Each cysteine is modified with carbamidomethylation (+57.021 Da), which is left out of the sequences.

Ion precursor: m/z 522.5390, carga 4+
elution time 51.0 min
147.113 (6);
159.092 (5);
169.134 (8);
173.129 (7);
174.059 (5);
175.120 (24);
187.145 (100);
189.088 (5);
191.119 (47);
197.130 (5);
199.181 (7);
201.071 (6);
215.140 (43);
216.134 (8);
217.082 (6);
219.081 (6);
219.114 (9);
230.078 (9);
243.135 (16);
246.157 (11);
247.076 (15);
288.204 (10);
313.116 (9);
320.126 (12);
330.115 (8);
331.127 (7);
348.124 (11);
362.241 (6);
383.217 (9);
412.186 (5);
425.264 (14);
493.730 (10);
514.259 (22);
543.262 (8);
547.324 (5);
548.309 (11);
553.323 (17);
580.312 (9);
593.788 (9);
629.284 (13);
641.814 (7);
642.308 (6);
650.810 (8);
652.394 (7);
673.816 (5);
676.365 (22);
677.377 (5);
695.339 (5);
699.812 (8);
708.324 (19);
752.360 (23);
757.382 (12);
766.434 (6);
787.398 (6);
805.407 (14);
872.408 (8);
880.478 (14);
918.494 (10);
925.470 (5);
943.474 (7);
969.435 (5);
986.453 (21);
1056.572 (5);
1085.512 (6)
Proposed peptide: IEIDKENTIIIEGAGESKK (0.99)
Modifications: none | Elemental formula: C90H155N23O33 | Calculated monoisotopic mass: 2086.1158 Da | Mass error: +5.3 ppm | Cleavages seen: 9 of 18 | Residues the ladder does not order: I1-E2, I3-T8, G13-A14, G15-E16, S17-K18
Interpreted peaks:
- y1, 147.113
- a2, 215.140
- b2, 243.135
- y3, 362.241
- y5, 548.309
- y7, 676.365
- y8-H2O, 787.398
- y8, 805.407
- y9, 918.494
- b8-H2O, 925.470
- b8, 943.474
- b9, 1056.572

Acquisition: Species listed for the study: Candidatus Kuenenia stuttgartensis and Candidatus Brocadia sapporoensis. Sample conditions: material: enrichment culture biomass. The protease used was trypsin. MS instrument: Q Exactive | fragmentation: HCD.